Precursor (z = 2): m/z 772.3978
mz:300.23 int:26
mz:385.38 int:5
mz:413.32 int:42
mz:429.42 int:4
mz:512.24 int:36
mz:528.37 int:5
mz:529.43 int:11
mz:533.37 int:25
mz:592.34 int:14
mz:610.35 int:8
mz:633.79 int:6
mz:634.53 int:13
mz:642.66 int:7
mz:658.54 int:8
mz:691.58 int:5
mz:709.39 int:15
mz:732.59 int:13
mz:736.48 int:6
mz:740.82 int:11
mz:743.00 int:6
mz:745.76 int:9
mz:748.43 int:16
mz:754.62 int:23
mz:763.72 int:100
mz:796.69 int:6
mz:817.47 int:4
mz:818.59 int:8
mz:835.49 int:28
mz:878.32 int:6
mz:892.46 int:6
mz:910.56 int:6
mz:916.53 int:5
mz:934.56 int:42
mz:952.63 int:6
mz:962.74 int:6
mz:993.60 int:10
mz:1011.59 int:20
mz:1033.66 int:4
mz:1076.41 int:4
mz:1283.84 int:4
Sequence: IFYSVVSNTPNFR
Probability: 0.99
Elemental formula: C72H106N18O20
Theoretical neutral mass: 1542.7831 Da
Precursor mass error: -1.3 ppm
Explained intensity: 59%
Backbone bonds with an ion: 7 of 12
Precursor neutral mass: 1542.781 Da
Order not shown by the fragments: I1-F2, Y3-S4, P10-R13
Interpreted peaks:
533.37	y4
634.53	y5
748.43	y6
835.49	y7
934.56	y8
1033.66	y9
1283.84	y11
642.66	y11++
610.35	b5
709.39	b6
910.56	b8
1011.59	b9
817.47	y7-H2O
818.59	y7-NH3
916.53	y8-H2O
592.34	b5-H2O
691.58	b6-H2O
892.46	b8-H2O
993.60	b9-H2O
763.72	p-H2O++

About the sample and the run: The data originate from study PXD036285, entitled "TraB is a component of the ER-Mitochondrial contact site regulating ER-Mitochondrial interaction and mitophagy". organism=Arabidopsis thaliana. Sample conditions: material: cell suspension culture; strain: PSB-D. The protease here was trypsin. Which instrument? LTQ Orbitrap Velos. Fragment m/z values are accurate only to about 0.5.